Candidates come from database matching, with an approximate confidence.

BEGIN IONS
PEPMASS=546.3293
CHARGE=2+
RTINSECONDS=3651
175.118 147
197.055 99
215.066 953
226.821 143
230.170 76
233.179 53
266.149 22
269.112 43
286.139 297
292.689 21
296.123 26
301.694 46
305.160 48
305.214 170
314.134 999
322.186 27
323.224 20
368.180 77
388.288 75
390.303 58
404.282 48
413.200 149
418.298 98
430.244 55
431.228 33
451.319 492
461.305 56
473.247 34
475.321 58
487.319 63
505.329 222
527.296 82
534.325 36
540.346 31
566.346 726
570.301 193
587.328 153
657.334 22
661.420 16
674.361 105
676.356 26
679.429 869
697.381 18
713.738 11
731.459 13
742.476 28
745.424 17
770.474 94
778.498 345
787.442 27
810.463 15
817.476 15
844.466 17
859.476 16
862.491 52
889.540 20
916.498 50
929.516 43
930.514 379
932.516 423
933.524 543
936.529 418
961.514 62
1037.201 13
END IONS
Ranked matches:
1. (+304.21)-LSPPAFR 0.90
Modifications: a TMTpro tag on the N-terminus | Formula: C45[13C]7H83N11[15N]2O12 | Mass error: -1.8 ppm | Matched intensity: 15% | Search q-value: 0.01
Annotation: y1 at 175.118 | y2-NH3 at 305.160 | whole tag at 305.214 | y2 at 322.186 | a1 at 390.303 | b1 at 418.298 | y4-NH3 at 473.247 | b2-H2O at 487.319 | b2 at 505.329 | y5-NH3 at 570.301 | y5 at 587.328 | y6-NH3 at 657.334 | y6 at 674.361 | a5 at 742.476 | b5 at 770.474

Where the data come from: The protease here was trypsin. Measured on Orbitrap Fusion Lumos.